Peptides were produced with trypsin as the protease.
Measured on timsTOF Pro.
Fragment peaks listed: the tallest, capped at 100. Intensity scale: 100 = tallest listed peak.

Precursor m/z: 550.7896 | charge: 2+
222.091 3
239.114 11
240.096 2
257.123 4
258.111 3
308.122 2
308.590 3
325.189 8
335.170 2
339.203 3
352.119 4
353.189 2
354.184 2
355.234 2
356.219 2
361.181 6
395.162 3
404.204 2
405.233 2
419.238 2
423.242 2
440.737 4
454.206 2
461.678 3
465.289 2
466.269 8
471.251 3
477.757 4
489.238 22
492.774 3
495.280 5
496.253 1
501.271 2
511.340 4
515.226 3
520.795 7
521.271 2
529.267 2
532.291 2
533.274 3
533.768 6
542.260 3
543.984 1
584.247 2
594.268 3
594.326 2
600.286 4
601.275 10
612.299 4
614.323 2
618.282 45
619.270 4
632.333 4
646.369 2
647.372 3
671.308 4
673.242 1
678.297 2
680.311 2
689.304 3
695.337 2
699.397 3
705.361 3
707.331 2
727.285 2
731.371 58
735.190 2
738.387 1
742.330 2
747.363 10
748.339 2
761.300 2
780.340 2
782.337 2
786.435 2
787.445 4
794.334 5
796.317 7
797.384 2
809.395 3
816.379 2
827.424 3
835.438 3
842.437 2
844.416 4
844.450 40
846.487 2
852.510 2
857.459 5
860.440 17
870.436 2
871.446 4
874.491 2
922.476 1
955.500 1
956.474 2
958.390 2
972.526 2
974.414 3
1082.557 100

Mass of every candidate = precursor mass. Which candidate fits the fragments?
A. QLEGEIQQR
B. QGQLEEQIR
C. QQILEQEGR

Choice C (QQILEQEGR). The counts of b and y ions that match are 1 for A, 2 for B and 6 for C.

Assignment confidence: 99%
Fragment matches: 361.181 -> y3, 489.238 -> y4, 618.282 -> y5, 731.371 -> y6, 844.450 -> y7, 257.123 -> b2, 827.424 -> y7-17, 477.757 -> y8-18^2+, 239.114 -> b2-18, 240.096 -> b2-17, 465.289 -> b4-18, 466.269 -> b4-17, 594.326 -> b5-18, 355.234 -> QIL internal, 356.219 -> ILE internal